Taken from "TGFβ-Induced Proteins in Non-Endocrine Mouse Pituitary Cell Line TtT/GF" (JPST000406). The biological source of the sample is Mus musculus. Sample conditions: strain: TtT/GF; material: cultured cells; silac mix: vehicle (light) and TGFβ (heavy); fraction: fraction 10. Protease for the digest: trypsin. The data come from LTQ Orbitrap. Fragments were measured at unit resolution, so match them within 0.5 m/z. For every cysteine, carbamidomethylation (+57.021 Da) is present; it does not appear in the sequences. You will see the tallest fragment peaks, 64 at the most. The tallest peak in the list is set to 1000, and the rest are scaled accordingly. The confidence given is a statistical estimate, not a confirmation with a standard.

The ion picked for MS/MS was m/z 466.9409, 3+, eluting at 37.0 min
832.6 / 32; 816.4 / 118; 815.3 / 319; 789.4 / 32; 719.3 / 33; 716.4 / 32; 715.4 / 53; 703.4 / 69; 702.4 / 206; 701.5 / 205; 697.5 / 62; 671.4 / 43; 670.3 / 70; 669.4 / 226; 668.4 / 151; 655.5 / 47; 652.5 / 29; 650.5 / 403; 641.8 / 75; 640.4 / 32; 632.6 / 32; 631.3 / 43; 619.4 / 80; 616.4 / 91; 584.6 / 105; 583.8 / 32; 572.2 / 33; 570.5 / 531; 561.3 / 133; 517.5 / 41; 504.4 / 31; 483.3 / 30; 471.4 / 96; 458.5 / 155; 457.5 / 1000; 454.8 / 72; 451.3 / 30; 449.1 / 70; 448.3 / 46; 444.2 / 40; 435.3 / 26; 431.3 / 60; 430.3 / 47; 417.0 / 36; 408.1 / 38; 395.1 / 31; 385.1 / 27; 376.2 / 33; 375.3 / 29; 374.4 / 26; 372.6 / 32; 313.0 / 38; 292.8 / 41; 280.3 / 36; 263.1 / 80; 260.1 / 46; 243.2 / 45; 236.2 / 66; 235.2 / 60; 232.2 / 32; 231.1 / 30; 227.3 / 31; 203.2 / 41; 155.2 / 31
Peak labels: 374.4 = y3 +SK(+6.02)K(+6.02) | 471.4 = y4 +P | 584.6 = y5 +I | 697.5 = y6 +I | 570.5 = y10^2+ | 650.5 = y11^2+ +C | 260.1 = b2 +VC | 631.3 = b5 +EEI | 702.4 = b6 +A | 815.3 = b7 +I | 561.3 = y10-H2O^2+ | 232.2 = a2 | 703.4 = b6 13C | 816.4 = b7 13C
Peptide: VCEEIAIIPSK(+6.02)K(+6.02) (prob. 99%)
Modifications: a heavy SILAC label on K11 and a heavy SILAC label on K12
Monoisotopic mass: 1397.7991 Da
Precursor error: +1.3 ppm
Intensity explained: 37%
Organism: Mus musculus
Observed mass: 1397.801 Da